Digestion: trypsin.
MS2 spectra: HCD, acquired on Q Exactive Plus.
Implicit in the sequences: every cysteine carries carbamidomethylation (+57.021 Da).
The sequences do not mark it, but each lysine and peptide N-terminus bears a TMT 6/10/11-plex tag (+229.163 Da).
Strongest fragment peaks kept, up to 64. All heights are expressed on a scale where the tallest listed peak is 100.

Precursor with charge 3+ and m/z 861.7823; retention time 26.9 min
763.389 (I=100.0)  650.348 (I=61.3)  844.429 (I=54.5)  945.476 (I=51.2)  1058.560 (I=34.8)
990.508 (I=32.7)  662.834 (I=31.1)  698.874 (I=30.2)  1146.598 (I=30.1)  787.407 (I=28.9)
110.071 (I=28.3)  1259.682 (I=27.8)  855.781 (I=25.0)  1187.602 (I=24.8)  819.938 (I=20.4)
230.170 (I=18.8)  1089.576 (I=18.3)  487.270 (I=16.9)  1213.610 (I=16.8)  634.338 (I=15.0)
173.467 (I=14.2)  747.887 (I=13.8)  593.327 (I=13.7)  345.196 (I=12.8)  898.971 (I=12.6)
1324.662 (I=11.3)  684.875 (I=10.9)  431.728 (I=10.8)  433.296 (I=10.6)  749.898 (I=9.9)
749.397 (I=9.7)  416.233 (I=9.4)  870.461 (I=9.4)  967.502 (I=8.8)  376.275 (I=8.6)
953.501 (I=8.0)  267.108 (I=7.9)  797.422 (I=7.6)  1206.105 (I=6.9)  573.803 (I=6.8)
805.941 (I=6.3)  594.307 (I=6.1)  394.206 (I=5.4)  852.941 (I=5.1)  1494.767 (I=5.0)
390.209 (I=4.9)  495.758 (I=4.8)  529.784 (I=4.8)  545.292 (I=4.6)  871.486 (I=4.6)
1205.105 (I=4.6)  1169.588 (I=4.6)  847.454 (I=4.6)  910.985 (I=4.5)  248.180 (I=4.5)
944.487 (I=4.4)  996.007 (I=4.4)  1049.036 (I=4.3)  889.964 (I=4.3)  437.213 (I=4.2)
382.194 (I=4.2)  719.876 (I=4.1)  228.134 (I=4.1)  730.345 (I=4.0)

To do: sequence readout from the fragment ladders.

The precursor sits at m/z 861.7823 with charge 3+, so the neutral mass is 2582.325 Da.

In the y series, reading runs from the C-terminus and begins at water plus a proton (19.018):
y1 376.275: +357.257 = K(+229.16)
y2 433.296: +57.021 = G
y3 593.327: +160.031 = C(+57.02)
y4 650.348: +57.021 = G
y5 787.407: +137.059 = H
y6 844.429: +57.022 = G
y7 945.476: +101.047 = T
y8 1058.560: +113.084 = L/I
y9 1187.602: +129.042 = E
y10 1324.662: +137.060 = H
y12 1494.767: +170.105 = a gap, perhaps A + V, or G + L/I
Final y -> MH+: 1088.57 = a gap of unknown composition

Starting from a proton (1.007), the b series reads from the N-terminus:
b1 345.196: +344.189 = D with the terminal +229.16
b2 416.233: +71.037 = A
b3 487.270: +71.037 = A
b4 634.338: +147.068 = F
b5 763.389: +129.051 = E
b7 990.508: +227.119 = a gap, perhaps A + R, or L/I + N, or Q + V
b8 1089.576: +99.068 = V
b9 1146.598: +57.022 = G
b10 1259.682: +113.084 = L/I

These singly charged ions give only part of the sequence: DAAFE(227.119 Da)VGLHELTGHGCGK. I and L are not distinguished.

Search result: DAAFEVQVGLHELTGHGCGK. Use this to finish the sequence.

VQ weighs 227.127, for the gap of 227.119.
Peptide mass: 2582.332 Da (calculated).

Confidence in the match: 99%
Identified fragments:
376.275	y1
433.296	y2
593.327	y3
650.348	y4
787.407	y5
394.206	y5++
844.429	y6
945.476	y7
1058.560	y8
529.784	y8++
1187.602	y9
594.307	y9++
1324.662	y10
662.834	y10++
1494.767	y12
747.887	y12++
797.422	y13++
910.985	y15++
1049.036	y17++
345.196	b1
416.233	b2
487.270	b3
634.338	b4
763.389	b5
990.508	b7
1089.576	b8
1146.598	b9
1259.682	b10
698.874	b11++
819.938	b13++
870.461	b14++
898.971	b15++
967.502	b16++
996.007	b17++
1169.588	y9-H2O
852.941	y14-NH3++
889.964	b15-H2O++
855.781	precursor-H2O+++
228.134	internal VQ
267.108	internal HE
437.213	internal GLHE
110.071	H immonium
230.170	intact tag